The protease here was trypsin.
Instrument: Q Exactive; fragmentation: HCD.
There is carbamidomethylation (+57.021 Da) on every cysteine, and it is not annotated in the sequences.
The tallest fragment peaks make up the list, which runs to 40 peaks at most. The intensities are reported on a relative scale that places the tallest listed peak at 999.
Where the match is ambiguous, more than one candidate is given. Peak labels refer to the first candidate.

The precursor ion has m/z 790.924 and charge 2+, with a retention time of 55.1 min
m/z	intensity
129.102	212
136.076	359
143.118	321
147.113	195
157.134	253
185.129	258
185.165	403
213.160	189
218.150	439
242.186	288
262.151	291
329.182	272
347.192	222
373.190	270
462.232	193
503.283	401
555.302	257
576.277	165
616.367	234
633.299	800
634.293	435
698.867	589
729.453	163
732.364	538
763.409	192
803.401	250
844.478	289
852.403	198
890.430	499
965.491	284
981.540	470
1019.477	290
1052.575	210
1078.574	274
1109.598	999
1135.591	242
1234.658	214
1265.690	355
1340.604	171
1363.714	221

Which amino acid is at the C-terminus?
Lysine, i.e. K.

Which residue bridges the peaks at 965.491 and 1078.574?
The gap equals 113.083 and corresponds to leucine or isoleucine (L/I), which has a residue mass of 113.084.

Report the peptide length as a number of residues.
Peptide length = 16 residues.

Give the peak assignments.
147.113 is y1; 218.150 is y2; 347.192 is y3; 503.283 is y5; 616.367 is y6; 729.453 is y7; 844.478 is y8; 981.540 is y9; 1052.575 is y10; 1109.598 is y11; 555.302 is y11++; 1265.690 is y13; 698.867 is y14++; 185.129 is b2; 373.190 is b4; 852.403 is b9; 965.491 is b10; 1078.574 is b11; 1135.591 is b12; 1234.658 is b13; 1363.714 is b14; 129.102 is y1-H2O; 329.182 is y3-H2O; 157.134 is a2

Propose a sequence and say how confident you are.
1. ALMGVGAHDIIGVEAK 0.99

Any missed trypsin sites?
The peptide contains none.

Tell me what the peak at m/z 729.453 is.
m/z 729.453 corresponds to y7, i.e. the last 7 residues (IIGVEAK), charge 1+.

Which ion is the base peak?
m/z 1109.598, ion y11, the last 11 residues (GAHDIIGVEAK), charge 1+.